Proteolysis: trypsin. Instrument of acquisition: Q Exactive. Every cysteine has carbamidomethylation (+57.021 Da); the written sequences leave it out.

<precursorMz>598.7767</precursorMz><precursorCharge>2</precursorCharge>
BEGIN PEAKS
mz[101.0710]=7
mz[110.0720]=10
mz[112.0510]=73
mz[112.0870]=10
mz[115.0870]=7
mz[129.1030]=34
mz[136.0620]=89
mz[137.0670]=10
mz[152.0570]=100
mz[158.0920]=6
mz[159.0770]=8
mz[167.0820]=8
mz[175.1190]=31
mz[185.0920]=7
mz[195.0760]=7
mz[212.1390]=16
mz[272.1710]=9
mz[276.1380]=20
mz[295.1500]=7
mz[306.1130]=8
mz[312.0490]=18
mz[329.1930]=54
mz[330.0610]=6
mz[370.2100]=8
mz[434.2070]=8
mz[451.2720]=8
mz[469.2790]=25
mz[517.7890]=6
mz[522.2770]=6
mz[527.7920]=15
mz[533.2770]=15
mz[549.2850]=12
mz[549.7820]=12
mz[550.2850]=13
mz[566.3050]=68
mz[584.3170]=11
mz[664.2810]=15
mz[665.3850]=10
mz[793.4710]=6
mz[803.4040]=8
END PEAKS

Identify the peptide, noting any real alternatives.
SAM(+15.99)KVPGT(+79.97)PGR
ID confidence: 0.99

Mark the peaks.
112.09: R-NH3 immonium | 158.09: y1-NH3 | 159.08: b2 | 175.12: y1 | 306.11: b3 | 329.19: y3 | 370.21: b4-CH4SO | 434.21: b4 | 469.28: b5-CH4SO | 533.28: b5 | 566.31: y6-H3PO4 | 664.28: y6 | 793.47: y8-H3PO4

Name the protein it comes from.
Hyphal anastamosis-8 protein (ham-8, Q7SEK3), residues 104 to 114.

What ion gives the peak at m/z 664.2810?
mz=664.2810; ion=y6; description=the last 6 residues (PGTPGR), charge 1+

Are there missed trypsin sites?
missed=1; after K4.

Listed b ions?
b2, b3, b4 and b5.